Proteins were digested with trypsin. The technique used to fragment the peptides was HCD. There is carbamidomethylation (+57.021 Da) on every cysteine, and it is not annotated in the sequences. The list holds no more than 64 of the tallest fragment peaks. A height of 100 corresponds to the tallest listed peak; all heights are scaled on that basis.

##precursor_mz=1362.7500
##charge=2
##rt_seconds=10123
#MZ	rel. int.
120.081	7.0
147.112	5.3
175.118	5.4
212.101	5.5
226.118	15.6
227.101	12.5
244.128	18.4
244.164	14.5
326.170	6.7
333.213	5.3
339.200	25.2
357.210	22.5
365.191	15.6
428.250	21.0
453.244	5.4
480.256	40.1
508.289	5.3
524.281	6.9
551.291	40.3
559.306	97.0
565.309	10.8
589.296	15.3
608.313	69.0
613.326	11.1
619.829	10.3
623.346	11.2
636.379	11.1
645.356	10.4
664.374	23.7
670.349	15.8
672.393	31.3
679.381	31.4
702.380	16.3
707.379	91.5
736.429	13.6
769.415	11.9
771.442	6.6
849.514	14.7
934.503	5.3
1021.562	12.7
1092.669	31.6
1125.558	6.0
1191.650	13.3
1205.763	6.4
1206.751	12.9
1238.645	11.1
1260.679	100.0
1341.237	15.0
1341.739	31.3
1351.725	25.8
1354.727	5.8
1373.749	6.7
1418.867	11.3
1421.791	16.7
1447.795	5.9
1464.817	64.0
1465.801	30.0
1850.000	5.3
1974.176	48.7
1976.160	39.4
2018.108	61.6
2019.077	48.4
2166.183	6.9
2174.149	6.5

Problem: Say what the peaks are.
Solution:
y1 147.112
b2-H2O 226.118
internal PE 227.101
b2 244.128
internal PEV 326.170
y3 333.213
internal VHAG 365.191
b4 480.256
b5 551.291
y5 559.306
internal PAASYV 589.296
b6 608.313
internal PASYLL 645.356
y6 672.393
a7 679.381
b7 707.379
y9 1021.562
b11 1125.558
y23^2 1191.650
b12 1238.645
y12 1260.679
b13 1351.725
y13 1373.749
b14 1464.817
y17 1850.000
y19 2018.108
b21 2166.183

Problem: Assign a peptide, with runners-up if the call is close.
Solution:
  (carb)-SLVHAGVPASYLLIPAASYVLPEVSK - 0.99

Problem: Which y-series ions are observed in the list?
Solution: y1, y3, y5, y6, y9, y12, y13, y17, y19 and y23.